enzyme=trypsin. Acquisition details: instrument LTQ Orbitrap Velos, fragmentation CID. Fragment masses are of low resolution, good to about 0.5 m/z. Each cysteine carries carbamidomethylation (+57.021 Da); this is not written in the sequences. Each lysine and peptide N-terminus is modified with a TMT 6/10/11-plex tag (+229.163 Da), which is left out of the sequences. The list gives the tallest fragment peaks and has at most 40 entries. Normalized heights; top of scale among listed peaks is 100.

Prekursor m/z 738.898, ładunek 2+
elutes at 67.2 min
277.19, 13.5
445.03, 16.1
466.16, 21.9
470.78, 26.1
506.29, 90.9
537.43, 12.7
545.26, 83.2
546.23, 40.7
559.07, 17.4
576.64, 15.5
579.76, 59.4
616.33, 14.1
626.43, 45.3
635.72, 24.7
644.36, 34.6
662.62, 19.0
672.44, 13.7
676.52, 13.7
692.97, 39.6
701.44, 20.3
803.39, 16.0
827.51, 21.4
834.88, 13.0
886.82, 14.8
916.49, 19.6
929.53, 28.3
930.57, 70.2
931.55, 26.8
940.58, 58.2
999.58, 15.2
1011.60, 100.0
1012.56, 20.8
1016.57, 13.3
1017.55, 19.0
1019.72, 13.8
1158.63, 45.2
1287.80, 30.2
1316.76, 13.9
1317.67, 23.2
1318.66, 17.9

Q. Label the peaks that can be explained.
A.
| m/z | ion |
|---|---|
| 1011.60 | b8 |
| 940.58 | b7 |
| 626.43 | b4 |
| 1158.63 | b9 |
| 1287.80 | b10 |
| 466.16 | y4 |
| 827.51 | b6 |
| 1012.56 | b8 isotope |
| 537.43 | y5 |

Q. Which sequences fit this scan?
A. VSPISNLAFENG (near certain, 99%)

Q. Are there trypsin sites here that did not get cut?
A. Missed cleavages: none.